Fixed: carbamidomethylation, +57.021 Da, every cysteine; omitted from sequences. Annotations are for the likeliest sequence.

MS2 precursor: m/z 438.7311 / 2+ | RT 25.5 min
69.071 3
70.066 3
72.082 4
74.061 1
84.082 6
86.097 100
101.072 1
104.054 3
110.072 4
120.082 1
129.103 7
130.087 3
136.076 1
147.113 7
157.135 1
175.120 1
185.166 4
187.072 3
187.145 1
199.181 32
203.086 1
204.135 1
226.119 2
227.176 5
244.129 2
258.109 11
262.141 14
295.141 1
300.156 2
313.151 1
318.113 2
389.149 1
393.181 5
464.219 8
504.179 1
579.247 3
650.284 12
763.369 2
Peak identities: 84.082 [imm. K-NH3], 86.097 [imm. L/I], 104.054 [imm. M], 129.103 [y1-H2O], 130.087 [y1-NH3], 147.113 [y1], 187.072 [AD internal], 199.181 [a2], 203.086 [AM internal], 227.176 [b2], 244.129 [y2-H2O], 258.109 [ADA internal], 262.141 [y2], 300.156 [IAD internal], 318.113 [DAM internal], 389.149 [ADAM internal], 393.181 [y3], 464.219 [y4], 579.247 [y5], 650.284 [y6], 763.369 [y7]
Potential peptides:
#1 IIADAMDK (confidence 50%)
#2 LLADAMDK (confidence 50%)
Leucine and isoleucine cannot be told apart here.
Neutral mass: 875.448 Da

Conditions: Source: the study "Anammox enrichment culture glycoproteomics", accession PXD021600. Organisms in this study: Candidatus Kuenenia stuttgartensis and Candidatus Brocadia sapporoensis. Bead-beating lysis, TCA precipitation, reduction/alkylation, trypsin digestion, HLB desalting, optional ZIC glycopeptide enrichment or in-gel digestion; nanoLC C18 on Q Exactive Plus, DDA top10 (MS2 17K or 140K resolution). Experimental condition: material: enrichment culture biomass. Enzymatic digestion was performed using trypsin. Method used for fragmentation: HCD.